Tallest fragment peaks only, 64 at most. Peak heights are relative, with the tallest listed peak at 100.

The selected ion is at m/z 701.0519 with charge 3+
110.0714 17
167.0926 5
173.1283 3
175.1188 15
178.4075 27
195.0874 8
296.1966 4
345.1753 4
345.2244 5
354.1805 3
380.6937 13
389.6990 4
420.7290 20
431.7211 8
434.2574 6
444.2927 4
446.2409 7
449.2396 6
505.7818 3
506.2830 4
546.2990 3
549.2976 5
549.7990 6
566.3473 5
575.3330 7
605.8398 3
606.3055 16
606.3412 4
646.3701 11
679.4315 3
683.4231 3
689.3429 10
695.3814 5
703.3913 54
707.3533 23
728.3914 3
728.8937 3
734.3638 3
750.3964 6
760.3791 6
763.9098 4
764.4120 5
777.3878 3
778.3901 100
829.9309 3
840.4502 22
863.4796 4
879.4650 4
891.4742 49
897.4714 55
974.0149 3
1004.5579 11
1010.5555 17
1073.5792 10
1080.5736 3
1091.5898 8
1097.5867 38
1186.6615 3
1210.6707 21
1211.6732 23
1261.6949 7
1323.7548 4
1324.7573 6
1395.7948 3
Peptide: [TMTpro]-EGDTAILSLGHGAMVAVR
ID confidence: very strong
Lower-ranked matches: none
PTMs: a TMTpro tag on the N-terminus
Molecular formula: C84[13C]7H154N24[15N]2O28S
Precursor error: +0.8 ppm
Explained intensity: 86%
Backbone bonds with an ion: 15 of 17
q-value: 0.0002
Species: Homo sapiens
Neutral mass: 2100.134 Da
Peaks accounted for:
  110.0714 H immonium
  167.0926 internal GH-CO
  175.1188 y1
  195.0874 internal GH
  345.2244 y3
  420.7290 y8(2+)
  434.2574 b1
  444.2927 y4
  449.2396 y9(2+)
  505.7818 y10(2+)
  506.2830 y10(2+) isotope
  549.2976 y11(2+)
  549.7990 y11(2+) isotope
  575.3330 y5
  605.8398 y12(2+)
  606.3055 b3
  606.3412 y12(2+) isotope
  646.3701 y6
  689.3429 b4-H2O
  695.3814 precursor-NH3(3+)
  703.3913 y7
  707.3533 b4
  728.3914 b12(2+)
  728.8937 b12(2+) isotope
  750.3964 a5
  760.3791 b5-H2O
  763.9098 b13(2+)
  764.4120 b13(2+) isotope
  778.3901 b5
  840.4502 y8
  863.4796 a6
  891.4742 b6
  897.4714 y9
  1004.5579 b7
  1010.5555 y10
  1073.5792 b8-H2O
  1091.5898 b8
  1097.5867 y11
  1186.6615 b9-H2O
  1210.6707 y12
  1211.6732 y12 isotope
  1261.6949 b10
  1323.7548 y13
  1324.7573 y13 isotope

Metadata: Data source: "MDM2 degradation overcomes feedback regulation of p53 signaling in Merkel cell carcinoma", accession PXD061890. This one is from Homo sapiens. Digestion: trypsin. Run on Orbitrap Fusion Lumos, fragmented with HCD.